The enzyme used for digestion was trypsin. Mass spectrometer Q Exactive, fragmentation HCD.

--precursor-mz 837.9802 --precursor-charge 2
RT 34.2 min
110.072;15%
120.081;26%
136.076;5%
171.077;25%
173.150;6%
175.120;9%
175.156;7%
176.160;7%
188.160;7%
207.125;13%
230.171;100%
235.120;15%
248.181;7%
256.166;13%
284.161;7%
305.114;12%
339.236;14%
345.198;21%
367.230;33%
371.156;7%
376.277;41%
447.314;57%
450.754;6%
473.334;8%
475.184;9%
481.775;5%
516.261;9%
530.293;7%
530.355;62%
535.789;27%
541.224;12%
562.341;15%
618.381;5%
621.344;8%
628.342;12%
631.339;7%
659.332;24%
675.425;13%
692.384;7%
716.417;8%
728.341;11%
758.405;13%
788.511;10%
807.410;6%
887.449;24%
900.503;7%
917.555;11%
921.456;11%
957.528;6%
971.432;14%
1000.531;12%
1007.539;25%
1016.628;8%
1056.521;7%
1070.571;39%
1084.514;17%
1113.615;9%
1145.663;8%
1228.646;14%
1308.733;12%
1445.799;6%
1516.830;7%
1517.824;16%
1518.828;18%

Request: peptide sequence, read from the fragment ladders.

Precursor: m/z 837.9802; charge: 2+; neutral mass: 1673.946 Da.

y series, read from the C-terminus, beginning at water plus a proton (19.018):
y1 376.277: +357.259 = K(+229.16)
y2 447.314: +71.037 = A
y3 562.341: +115.027 = D
y4 675.425: +113.084 = L/I
y5 788.511: +113.086 = L/I
y6 917.555: +129.044 = E
y7 1016.628: +99.073 = V
y8 1145.663: +129.035 = E
y9 1308.733: +163.070 = Y
The whole peptide (MH+) lies 366.22 above the last y ion, matching H with the terminal +229.16

b series | from N-terminus | start H+ (1.007):
b1 367.230: +366.223 = H with the terminal +229.16
b2 530.293: +163.063 = Y
b3 659.332: +129.039 = E
b4 758.405: +99.073 = V
b5 887.449: +129.044 = E
b6 1000.531: +113.082 = L/I
b7 1113.615: +113.084 = L/I
b8 1228.646: +115.031 = D
From the last b ion up to MH+ less water: 428.30 = possibly A + K(+229.16)

The spectrum matches [+229.1629]-HYEVEILDAK[+229.1629], whose calculated mass is 1673.939 Da. The steps do not tell L from I, so the letters chosen there are not shown by the ladders.

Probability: 99%
Interpreted peaks: {"H immonium": 110.07, "Y immonium": 136.08, "whole tag": 230.17, "a1": 339.24, "b1": 367.23, "y1": 376.28, "y2": 447.31, "b2": 530.29, "y3": 562.34, "a3": 631.34, "b3": 659.33, "y4": 675.43, "b4": 758.41, "y5": 788.51, "b5": 887.45, "y6": 917.56, "b6": 1000.53, "y7": 1016.63, "b7": 1113.62, "y8": 1145.66, "b8": 1228.65, "y9": 1308.73}